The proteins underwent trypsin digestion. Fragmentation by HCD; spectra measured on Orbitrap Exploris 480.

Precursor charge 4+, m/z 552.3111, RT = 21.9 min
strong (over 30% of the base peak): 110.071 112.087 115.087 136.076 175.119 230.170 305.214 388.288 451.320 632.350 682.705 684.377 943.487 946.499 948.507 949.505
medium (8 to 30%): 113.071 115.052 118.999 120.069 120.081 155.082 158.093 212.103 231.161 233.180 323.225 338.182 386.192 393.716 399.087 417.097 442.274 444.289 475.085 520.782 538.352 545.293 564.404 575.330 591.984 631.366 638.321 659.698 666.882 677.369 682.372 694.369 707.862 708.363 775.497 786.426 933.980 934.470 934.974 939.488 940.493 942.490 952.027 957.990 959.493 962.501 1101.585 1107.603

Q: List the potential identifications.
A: [+304.2071]-RMGPGAASGGERPNLK[+304.2071]
Probability: 0.99

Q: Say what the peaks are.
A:
451.320  y1
564.404  y2
775.497  y4
631.366  y9(2+)
666.882  y10(2+)
231.161  b1(2+)
545.293  b9(2+)
638.321  b11(2+)
575.330  b2-NH3
632.350  b3-NH3
786.426  b5-NH3
393.716  b5-NH3(2+)
707.862  b12-NH3(2+)
112.087  imm(R-NH3)
305.214  tag ion
708.363  b12-NH3(2+) isotope